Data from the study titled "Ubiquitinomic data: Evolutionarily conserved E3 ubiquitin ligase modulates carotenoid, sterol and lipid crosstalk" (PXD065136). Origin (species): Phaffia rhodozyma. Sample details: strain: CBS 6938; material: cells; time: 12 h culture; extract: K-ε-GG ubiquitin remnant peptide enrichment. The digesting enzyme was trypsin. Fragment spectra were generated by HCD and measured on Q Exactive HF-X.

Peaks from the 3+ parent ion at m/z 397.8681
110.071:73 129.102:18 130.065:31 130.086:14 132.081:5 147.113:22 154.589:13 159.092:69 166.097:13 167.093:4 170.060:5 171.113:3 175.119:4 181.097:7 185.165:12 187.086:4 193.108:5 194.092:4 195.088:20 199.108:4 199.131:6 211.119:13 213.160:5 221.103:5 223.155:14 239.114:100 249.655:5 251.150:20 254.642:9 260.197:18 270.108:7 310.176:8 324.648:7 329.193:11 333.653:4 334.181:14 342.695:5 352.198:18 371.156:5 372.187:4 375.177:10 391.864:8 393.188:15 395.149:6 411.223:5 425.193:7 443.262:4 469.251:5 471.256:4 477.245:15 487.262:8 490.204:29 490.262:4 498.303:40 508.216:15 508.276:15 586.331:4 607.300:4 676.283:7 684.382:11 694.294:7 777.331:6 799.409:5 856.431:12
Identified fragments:
- 147.113: y_1
- 260.197: y_2
- 199.131: y_3 2+
- 498.303: y_4
- 249.655: y_4 2+
- 684.382: y_5
- 342.695: y_5 2+
- 799.409: y_6
- 856.431: y_7
- 477.245: y_8 2+
- 239.114: b_2
- 393.188: b_4
- 508.216: b_5
- 694.294: b_6
- 129.102: y_1-H2O
- 130.086: y_1-NH3
- 334.181: y_5-NH3 2+
- 221.103: b_2-H2O
- 375.177: b_4-H2O
- 490.204: b_5-H2O
- 676.283: b_6-H2O
- 777.331: b_7-H2O
- 211.119: a_2
- 391.864: p-H2O 3+
- 171.113: internal TP-CO
- 181.097: internal TP-H2O
- 199.108: internal TP
- 223.155: internal HI-CO
- 251.150: internal HI
- 270.108: internal PGD
- 352.198: internal THI
- 371.156: internal TPGD
- 425.193: internal WTH
- 110.071: immonium H
- 159.092: immonium W
Putative peptide: HTPGDWTHIK
Match probability: 0.99
Modified residues: none | Precursor error: -0.7 ppm | Backbone bonds with an ion: 8 of 9 | Taxon: Phaffia rhodozyma | Neutral mass: 1190.582 Da | Order not fixed by the main ion series: H1-T2
Apparently also in the isolation window: C(+57.02)PHIVVGTPGR (3+, m/z 398.21): y_1 175.119, y_3 329.193, b_3 395.149, y_5 487.262, y_6 586.331, b_5 607.300